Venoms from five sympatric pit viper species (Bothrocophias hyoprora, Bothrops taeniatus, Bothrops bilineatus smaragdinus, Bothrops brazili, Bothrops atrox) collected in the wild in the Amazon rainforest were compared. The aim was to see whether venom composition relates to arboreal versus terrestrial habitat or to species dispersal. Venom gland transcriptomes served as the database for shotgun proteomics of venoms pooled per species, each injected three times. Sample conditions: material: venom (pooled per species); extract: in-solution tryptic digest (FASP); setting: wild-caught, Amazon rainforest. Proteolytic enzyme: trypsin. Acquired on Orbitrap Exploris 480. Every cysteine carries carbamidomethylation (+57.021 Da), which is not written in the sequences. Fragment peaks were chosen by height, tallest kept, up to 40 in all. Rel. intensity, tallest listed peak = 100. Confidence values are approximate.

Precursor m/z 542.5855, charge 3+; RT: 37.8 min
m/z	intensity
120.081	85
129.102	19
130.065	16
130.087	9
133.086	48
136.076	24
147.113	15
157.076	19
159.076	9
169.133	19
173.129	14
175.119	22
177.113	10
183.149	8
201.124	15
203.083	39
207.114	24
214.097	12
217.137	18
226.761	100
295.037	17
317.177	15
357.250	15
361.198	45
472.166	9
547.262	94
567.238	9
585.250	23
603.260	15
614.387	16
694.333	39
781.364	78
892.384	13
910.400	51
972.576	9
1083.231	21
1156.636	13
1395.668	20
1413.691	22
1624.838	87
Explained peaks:
y1	175.119
y2	361.198
y4	547.262
y5	694.333
y6	781.364
y7	910.400
b2	201.124
b6	603.260
y7-H2O	892.384
b6-H2O	585.250
a2	173.129
int. SA	159.076
imm. F	120.081
Candidate peptides:
  LSADDTLESFGEWR, probability 0.99
PTMs: none; Calculated mass: 1624.7369 Da; Precursor mass error: -1.4 ppm; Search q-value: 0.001; Peptide ends: one end was not made by the enzyme; Order not fixed by the main ion series: L1-S2, A3-T6, G11-E12